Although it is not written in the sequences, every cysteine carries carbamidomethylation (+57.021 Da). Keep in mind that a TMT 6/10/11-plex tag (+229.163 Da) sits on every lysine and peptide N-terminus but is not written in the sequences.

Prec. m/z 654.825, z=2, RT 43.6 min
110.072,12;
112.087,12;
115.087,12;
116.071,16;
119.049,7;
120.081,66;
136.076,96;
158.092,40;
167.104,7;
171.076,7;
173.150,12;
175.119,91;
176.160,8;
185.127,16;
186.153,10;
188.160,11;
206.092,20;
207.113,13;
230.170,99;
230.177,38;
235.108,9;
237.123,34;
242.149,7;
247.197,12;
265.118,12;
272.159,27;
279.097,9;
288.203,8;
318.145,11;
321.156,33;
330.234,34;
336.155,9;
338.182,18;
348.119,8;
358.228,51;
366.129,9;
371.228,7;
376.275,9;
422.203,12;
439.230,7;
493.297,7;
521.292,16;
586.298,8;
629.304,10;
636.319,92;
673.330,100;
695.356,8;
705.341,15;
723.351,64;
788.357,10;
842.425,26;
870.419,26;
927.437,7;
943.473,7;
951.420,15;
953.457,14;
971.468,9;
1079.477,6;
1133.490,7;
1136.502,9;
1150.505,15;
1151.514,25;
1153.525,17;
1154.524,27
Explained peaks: 112.087 -> immonium R-NH3; 120.081 -> immonium F; 136.076 -> immonium Y; 158.092 -> y1-NH3; 175.119 -> y1; 207.113 -> internal SF-CO; 230.170 -> intact tag; 235.108 -> internal SF; 237.123 -> internal TY-CO; 265.118 -> internal TY; 279.097 -> internal YD; 318.145 -> internal SFT-H2O; 321.156 -> y2-NH3; 330.234 -> a1; 336.155 -> internal SFT; 338.182 -> y2; 348.119 -> internal YDS-H2O; 358.228 -> b1; 366.129 -> internal YDS; 422.203 -> y3-NH3; 439.230 -> y3; 493.297 -> a2; 521.292 -> b2; 586.298 -> y4; 636.319 -> b3; 673.330 -> y5; 695.356 -> a4; 705.341 -> b4-H2O; 723.351 -> b4; 788.357 -> y6; 842.425 -> a5; 870.419 -> b5; 943.473 -> a6; 951.420 -> y7; 953.457 -> b6-H2O; 971.468 -> b6
Top candidate: QYDSFTYR
Assignment confidence: 99%
Theoretical neutral mass: 1307.6349 Da
Backbone bonds with an ion: 7 of 7
Protein match: Transmembrane emp24 domain-containing protein 3 (TMED3, Q9Y3Q3)
Location: 84-91
Neutral mass: 1307.635 Da
Order not fixed by the main ion series: none

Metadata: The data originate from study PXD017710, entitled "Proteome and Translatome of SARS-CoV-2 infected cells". Species of origin: Homo sapiens. Experimental condition: run type: fraction series; material: cells; fraction: 2. Digestion protease: trypsin. Acquired on Q Exactive HF with HCD.